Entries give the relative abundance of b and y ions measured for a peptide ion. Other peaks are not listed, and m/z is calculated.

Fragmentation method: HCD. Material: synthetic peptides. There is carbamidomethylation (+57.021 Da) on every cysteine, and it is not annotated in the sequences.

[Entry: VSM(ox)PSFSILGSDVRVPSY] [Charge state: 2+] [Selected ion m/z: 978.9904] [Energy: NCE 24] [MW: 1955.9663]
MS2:
182.08/10 [y1], 269.11/10 [y2], 334.14/80 [b3], 366.17/360 [y3], 465.23/50 [y4], 518.23/20 [b5],
621.34/100 [y5], 665.30/50 [b6], 720.40/90 [y6], 746.88/20 [b14++], 752.33/20 [b7], 796.41/70 [b15++],
812.42/300 [y15++], 835.43/50 [y7], 844.94/20 [b16++], 865.41/60 [b8], 885.94/160 [y16++], 888.45/40 [b17++],
922.46/60 [y8], 929.46/40 [y17++], 978.50/290 [b9], 979.48/999 [y9], 1035.52/10 [b10], 1092.57/220 [y10],
1122.55/10 [b11], 1205.65/70 [y11], 1237.58/20 [b12], 1292.68/120 [y12], 1336.65/20 [b13], 1439.75/40 [y13],
1492.75/30 [b14], 1591.81/120 [b15], 1623.84/160 [y15]
//

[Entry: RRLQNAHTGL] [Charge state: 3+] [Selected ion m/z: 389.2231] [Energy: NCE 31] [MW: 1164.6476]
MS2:
132.10/190 [y1], 189.12/300 [y2], 290.17/60 [y3], 334.70/370 [b5++], 370.22/999 [b6++], 426.29/60 [b3],
438.75/919 [b7++], 517.78/140 [b9++], 668.40/50 [b5], 739.43/240 [b6]
//

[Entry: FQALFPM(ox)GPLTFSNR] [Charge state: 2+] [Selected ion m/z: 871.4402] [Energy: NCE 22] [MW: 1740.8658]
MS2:
175.12/10 [y1], 276.13/130 [b2], 347.17/210 [b3], 376.19/40 [y3], 460.26/210 [b4], 523.26/40 [y4],
568.28/190 [y10++], 607.32/350 [b5], 624.31/30 [y5], 641.82/130 [y11++], 698.36/30 [y12++], 733.88/90 [y13++],
797.91/10 [y14++], 834.45/30 [y7], 851.41/20 [b7], 891.47/60 [y8], 908.43/10 [b8], 1038.50/20 [y9],
1118.57/20 [b10], 1135.56/999 [y10], 1219.62/20 [b11], 1282.62/250 [y11], 1366.69/10 [b12], 1395.71/60 [y12],
1466.75/70 [y13]
//

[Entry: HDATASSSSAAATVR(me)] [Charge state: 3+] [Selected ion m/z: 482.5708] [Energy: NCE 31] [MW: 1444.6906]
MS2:
189.13/150 [y1], 253.09/90 [b2], 288.20/80 [y2], 292.13/70 [b6++], 324.13/50 [b3], 335.64/30 [b7++],
389.25/300 [y3], 425.18/130 [b4], 458.19/10 [b10++], 460.29/729 [y4], 496.22/280 [b5], 531.32/999 [y5],
583.25/180 [b6], 602.36/490 [y6], 670.28/100 [b7], 689.39/290 [y7], 757.31/50 [b8], 776.43/110 [y8],
844.34/50 [b9], 863.46/30 [y9], 915.38/30 [b10]
//

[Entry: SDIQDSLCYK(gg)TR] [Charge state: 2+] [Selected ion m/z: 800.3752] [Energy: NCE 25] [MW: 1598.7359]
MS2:
175.12/100 [y1], 203.07/70 [b2], 276.17/220 [y2], 316.15/220 [b3], 444.21/150 [b4], 518.30/150 [y3],
559.24/130 [b5], 642.80/340 [y9++], 646.27/130 [b6], 681.37/340 [y4], 699.35/330 [y10++], 759.35/110 [b7],
841.40/749 [y5], 919.38/80 [b8], 954.48/360 [y6], 1041.51/579 [y7], 1156.54/999 [y8], 1284.60/320 [y9],
1324.58/70 [b10], 1425.63/60 [b11]
//

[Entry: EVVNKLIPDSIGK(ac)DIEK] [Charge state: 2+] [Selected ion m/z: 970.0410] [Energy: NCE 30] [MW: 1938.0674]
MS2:
147.11/20 [y1], 229.12/90 [b2], 276.16/30 [y2], 328.19/40 [b3], 389.24/20 [y3], 442.23/30 [b4],
504.27/40 [y4], 570.32/60 [b5], 674.37/30 [y5], 683.41/310 [b6], 731.39/90 [y6], 749.43/30 [y13++],
796.49/260 [b7], 806.45/40 [y14++], 844.48/30 [y7], 855.99/30 [y15++], 931.51/120 [y8], 1008.57/10 [b9],
1046.54/30 [y9], 1143.59/999 [y10], 1256.67/260 [y11], 1369.76/160 [y12], 1497.85/30 [y13]
//

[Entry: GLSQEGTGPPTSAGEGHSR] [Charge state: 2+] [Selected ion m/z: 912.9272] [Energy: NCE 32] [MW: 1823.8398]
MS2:
171.11/110 [b2], 175.12/70 [y1], 258.14/50 [b3], 262.15/120 [y2], 386.20/120 [b4], 399.21/70 [y3],
456.23/220 [y4], 499.74/40 [y10++], 515.25/80 [b5], 548.26/300 [y11++], 576.77/70 [y12++], 585.27/40 [y5],
627.30/30 [y13++], 642.30/260 [y6], 655.81/80 [y14++], 713.33/200 [y7], 720.33/50 [y15++], 784.36/80 [y16++],
800.36/180 [y8], 827.87/140 [y17++], 901.41/90 [y9], 998.47/370 [y10], 1095.52/999 [y11], 1152.54/879 [y12],
1253.59/240 [y13], 1310.61/599 [y14], 1439.65/190 [y15]
//

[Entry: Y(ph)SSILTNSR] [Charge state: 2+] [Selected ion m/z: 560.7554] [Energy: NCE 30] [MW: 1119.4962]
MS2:
175.12/40 [y1], 262.15/60 [y2], 295.67/20 [y5++], 331.07/270 [b2], 376.19/140 [y3], 418.10/220 [b3],
477.24/609 [y4], 531.19/40 [b4], 590.33/999 [y5], 703.41/260 [y6], 790.44/380 [y7], 877.47/80 [y8]
//

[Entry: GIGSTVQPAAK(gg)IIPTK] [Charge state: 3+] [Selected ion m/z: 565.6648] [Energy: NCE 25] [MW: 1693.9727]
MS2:
147.11/20 [y1], 171.11/300 [b2], 228.13/130 [b3], 248.16/10 [y2], 315.17/30 [b4], 345.21/330 [y3],
407.26/10 [y6++], 416.21/20 [b5], 442.78/40 [y7++], 458.30/70 [y4], 515.28/20 [b6], 526.83/270 [y9++],
571.38/50 [y5], 590.86/100 [y10++], 640.39/40 [y11++], 643.34/20 [b7], 690.91/100 [y12++], 734.43/90 [y13++],
762.94/999 [y14++], 811.43/10 [b9], 813.52/40 [y6], 819.48/20 [y15++], 884.56/60 [y7], 955.59/20 [y8],
1052.65/749 [y9], 1180.70/240 [y10]
//